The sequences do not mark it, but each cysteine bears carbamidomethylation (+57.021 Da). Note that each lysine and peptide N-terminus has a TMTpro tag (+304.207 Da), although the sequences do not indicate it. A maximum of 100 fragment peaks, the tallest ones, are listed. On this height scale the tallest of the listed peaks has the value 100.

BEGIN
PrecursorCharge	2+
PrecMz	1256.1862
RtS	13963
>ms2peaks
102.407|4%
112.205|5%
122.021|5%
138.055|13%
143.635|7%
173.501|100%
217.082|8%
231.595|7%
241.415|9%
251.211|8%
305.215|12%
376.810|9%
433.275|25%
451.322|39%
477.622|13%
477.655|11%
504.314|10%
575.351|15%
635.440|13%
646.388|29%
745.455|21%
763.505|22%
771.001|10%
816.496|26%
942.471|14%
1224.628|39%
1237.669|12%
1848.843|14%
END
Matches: {"QAAAVALTDEPDFDGAALK": "very high, 99%"}
Monoisotopic mass: 2510.3514 Da
Error: +2.6 ppm
Cleavages seen: 10 of 18
Protein match: Something about silencing protein 10 (Utp3, Q9JI13)
Protein's organism: Mus musculus
Measured neutral mass: 2510.358 Da
Order not shown by the fragments: L7-E10, P11-D14, G15-A16, A17-L18
Peaks accounted for:
217.082	TD internal
305.215	tag ion
433.275	b1+
451.322	y1+
504.314	b2+
575.351	b3+
635.440	y3+
646.388	b4+
745.455	b5+
763.505	y5+
816.496	b6+
1237.669	y9+

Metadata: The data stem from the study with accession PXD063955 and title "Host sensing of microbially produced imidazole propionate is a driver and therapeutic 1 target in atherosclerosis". Organism(s): Mus musculus. Digest: trypsin. The spectra come from Orbitrap Fusion, and fragmentation was by HCD.